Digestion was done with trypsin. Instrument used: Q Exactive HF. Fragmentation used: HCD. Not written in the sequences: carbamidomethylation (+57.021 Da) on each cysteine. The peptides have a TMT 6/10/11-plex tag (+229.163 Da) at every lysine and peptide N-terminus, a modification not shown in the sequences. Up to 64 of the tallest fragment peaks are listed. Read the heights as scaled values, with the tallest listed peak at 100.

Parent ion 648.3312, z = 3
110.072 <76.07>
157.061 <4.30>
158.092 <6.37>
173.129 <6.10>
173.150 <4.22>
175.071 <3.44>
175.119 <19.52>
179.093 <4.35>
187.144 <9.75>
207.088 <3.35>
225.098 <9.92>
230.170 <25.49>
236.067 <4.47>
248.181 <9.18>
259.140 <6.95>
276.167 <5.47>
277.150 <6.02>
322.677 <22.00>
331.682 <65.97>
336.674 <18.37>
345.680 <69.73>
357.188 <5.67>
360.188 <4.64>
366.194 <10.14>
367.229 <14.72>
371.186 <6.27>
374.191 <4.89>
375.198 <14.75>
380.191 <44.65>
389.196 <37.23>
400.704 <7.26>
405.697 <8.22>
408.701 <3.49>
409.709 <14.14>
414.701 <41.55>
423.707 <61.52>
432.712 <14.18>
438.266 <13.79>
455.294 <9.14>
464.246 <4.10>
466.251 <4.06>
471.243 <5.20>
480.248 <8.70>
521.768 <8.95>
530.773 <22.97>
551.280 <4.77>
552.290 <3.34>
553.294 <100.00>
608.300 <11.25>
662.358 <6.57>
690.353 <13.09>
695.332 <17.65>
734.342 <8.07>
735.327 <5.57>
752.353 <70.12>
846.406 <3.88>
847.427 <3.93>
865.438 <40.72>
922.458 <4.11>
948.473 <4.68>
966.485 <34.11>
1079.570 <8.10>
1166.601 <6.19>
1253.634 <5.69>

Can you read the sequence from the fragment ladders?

Neutral precursor mass: 1941.972 Da, from m/z 648.3312 at charge 3+.

In the y series, reading runs from the C-terminus and begins at water plus a proton (19.018):
y1 175.119: +156.101 = R
y2 276.167: +101.048 = T
y4 464.246: +188.079 = possibly G + M, or S + T
y5 551.280: +87.034 = S
y6 608.300: +57.020 = G
y7 695.332: +87.032 = S
y8 752.353: +57.021 = G
y9 865.438: +113.085 = L/I
y10 966.485: +101.047 = T
y11 1079.570: +113.085 = L/I
y12 1166.601: +87.031 = S
y13 1253.634: +87.033 = S
From: last y ion; to: whole peptide (MH+); difference: 689.35 = a gap of unknown composition

b ladder, starting at 1.007 for a proton, read from the N-terminus:
b1 367.229: +366.222 = H with the terminal +229.16
b2 438.266: +71.037 = A
b3 553.294: +115.028 = D
b4 690.353: +137.059 = H

Result: HADHSSLTLGSGS(188.079 Da)TR, incomplete where a mass is shown. Any L could be I.

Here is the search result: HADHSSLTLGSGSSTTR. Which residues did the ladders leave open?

ST accounts for the 188.079 gap (calc. 188.080).
Calculated mass 1941.971 Da; observed 1941.972 Da.

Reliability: 99%
Ion assignments: 175.119 y1; 276.167 y2; 464.246 y4; 551.280 y5; 608.300 y6; 695.332 y7; 752.353 y8; 865.438 y9; 966.485 y10; 1079.570 y11; 1166.601 y12; 1253.634 y13; 367.229 b1; 438.266 b2; 553.294 b3; 277.150 b3^2+; 690.353 b4; 345.680 b4^2+; 389.196 b5^2+; 432.712 b6^2+; 158.092 y1-NH3; 259.140 y2-NH3; 360.188 y3-NH3; 734.342 y8-H2O; 735.327 y8-NH3; 847.427 y9-H2O; 948.473 y10-H2O; 336.674 b4-H2O^2+; 380.191 b5-H2O^2+; 846.406 b6-H2O; 423.707 b6-H2O^2+; 480.248 b7-H2O^2+; 530.773 b8-H2O^2+; 662.358 a4; 157.061 int. SS-H2O; 175.071 int. SS; 207.088 int. HS-H2O; 225.098 int. HS; 110.072 immonium H; 230.170 tag ion